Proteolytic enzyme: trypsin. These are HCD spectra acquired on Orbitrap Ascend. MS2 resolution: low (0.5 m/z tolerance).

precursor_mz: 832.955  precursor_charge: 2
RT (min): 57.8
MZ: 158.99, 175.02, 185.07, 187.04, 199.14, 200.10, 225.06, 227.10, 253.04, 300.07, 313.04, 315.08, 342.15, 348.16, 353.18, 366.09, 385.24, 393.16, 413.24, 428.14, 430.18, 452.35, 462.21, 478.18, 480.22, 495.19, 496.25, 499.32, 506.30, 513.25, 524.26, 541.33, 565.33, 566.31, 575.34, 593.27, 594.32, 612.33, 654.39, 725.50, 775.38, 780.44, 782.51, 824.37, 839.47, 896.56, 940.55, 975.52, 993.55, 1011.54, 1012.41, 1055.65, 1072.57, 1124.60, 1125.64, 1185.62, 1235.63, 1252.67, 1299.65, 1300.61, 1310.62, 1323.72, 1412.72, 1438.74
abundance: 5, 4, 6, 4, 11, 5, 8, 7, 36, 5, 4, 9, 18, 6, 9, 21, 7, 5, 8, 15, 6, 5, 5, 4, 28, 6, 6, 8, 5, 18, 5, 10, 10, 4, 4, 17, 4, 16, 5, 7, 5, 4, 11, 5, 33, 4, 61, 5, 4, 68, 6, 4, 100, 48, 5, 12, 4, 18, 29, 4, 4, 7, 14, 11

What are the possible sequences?
1. LLDAQLATGGLVC(+57.02)PAR(+10.01), 0.99

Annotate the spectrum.
185.07 y1+
199.14 a2+
227.10 b2+
342.15 b3+
353.18 y3+
385.24 a4+
413.24 b4+
495.19 y4-H2O+
506.30 y10++
513.25 y4+
524.26 b5-NH3+
541.33 b5+
612.33 y5+
654.39 b6+
782.51 y7+
839.47 y8+
940.55 y9+
993.55 y10-H2O+
1011.54 y10+
1012.41 y10+ M+1
1124.60 y11+
1125.64 y11+ M+1
1235.63 y12-NH3+
1252.67 y12+
1323.72 y13+
1438.74 y14+